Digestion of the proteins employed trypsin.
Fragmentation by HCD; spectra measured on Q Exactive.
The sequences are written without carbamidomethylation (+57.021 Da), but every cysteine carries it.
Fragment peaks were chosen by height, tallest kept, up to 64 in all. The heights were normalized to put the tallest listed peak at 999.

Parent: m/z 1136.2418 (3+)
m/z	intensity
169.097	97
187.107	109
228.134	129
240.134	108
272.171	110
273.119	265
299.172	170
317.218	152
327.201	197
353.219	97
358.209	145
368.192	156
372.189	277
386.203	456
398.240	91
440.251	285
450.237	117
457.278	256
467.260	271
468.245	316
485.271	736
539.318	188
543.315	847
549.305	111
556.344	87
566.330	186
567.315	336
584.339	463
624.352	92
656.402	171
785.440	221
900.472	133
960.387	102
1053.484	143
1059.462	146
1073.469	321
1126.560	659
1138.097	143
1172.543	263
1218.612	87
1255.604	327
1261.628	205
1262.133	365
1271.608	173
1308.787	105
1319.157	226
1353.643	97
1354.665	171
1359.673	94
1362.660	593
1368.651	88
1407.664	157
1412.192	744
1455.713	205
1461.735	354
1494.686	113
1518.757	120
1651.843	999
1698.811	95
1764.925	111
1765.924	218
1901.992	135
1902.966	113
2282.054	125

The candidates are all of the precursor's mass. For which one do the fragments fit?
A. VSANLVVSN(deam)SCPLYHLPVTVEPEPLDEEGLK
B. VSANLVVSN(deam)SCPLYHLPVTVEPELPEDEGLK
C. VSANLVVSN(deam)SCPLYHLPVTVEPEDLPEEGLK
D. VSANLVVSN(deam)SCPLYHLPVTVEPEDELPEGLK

D, i.e. VSANLVVSN(deam)SCPLYHLPVTVEPEDELPEGLK.

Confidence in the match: 98%
Ions assigned: 169.10 b2-H2O; 187.11 b2; 228.13 int. NL; 240.13 b3-H2O; 273.12 int. SAN; 299.17 int. ANL; 317.22 y3; 327.20 int. NLV; 372.19 b4; 386.20 int. SANL; 398.24 int. ANLV; 457.28 a5; 467.26 b5-H2O; 468.25 b5-NH3; 485.27 b5; 543.32 y5; 556.34 a6; 566.33 b6-H2O; 567.32 b6-NH3; 584.34 b6; 624.35 int. PLYHL; 656.40 y6; 785.44 y7; 900.47 y8; 1126.56 y10; 1138.10 y20++; 1255.60 y11; 1261.63 y22++; 1262.13 y22++ isotope; 1319.16 y23++; 1353.64 y24-H2O++; 1354.67 y12; 1362.66 y24++; 1412.19 y25++; 1455.71 y13; 1461.74 y26++; 1651.84 y15; 1764.93 y16; 1765.92 y16 isotope; 1901.99 y17